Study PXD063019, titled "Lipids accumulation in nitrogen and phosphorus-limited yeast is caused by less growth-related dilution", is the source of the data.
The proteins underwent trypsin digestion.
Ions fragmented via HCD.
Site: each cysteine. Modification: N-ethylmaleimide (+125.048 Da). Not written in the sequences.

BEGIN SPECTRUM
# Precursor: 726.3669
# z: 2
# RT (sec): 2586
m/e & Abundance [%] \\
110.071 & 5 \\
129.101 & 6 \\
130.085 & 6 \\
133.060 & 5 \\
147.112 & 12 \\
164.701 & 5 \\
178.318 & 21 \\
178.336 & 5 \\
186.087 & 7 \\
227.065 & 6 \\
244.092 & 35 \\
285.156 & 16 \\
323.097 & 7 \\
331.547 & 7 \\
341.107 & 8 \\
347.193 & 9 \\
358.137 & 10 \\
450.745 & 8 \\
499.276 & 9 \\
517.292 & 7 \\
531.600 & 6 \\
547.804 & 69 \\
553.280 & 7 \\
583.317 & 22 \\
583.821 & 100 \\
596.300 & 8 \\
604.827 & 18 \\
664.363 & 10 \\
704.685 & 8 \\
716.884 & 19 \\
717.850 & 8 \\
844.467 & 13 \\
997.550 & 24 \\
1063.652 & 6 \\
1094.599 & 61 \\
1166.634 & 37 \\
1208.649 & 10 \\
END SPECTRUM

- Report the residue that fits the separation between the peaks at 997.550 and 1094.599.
  Difference 97.049, in line with proline (P) (residue mass 97.053).

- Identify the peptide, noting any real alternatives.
  DQNPPHVFAVAEK
How sure: secure

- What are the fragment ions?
  110.07 is imm(H), 129.10 is y1-H2O+, 130.09 is y1-NH3+, 147.11 is y1+, 227.07 is b2-NH3+, 244.09 is b2+, 341.11 is b3-NH3+, 347.19 is y3+, 358.14 is b3+, 450.75 is y8++, 499.28 is y9++, 517.29 is y5+, 547.80 is y10++, 553.28 is b10++, 596.30 is y11-NH3++, 604.83 is y11++, 664.36 is y6+, 717.85 is precursor-NH3++, 997.55 is y9+, 1094.60 is y10+, 1208.65 is y11+

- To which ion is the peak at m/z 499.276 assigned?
  m/z 499.276 is assigned as y9++, that is, the last 9 residues (PHVFAVAEK), charge 2+.

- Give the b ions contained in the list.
  b2, b3 and b10.

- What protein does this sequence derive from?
  P-loop containing nucleoside triphosphate hydrolase protein (AAT19DRAFT_11721, A0A2S9ZWE1, Rhodotorula toruloides), residues 145 to 157 (not unique: other genes encoding it, 3).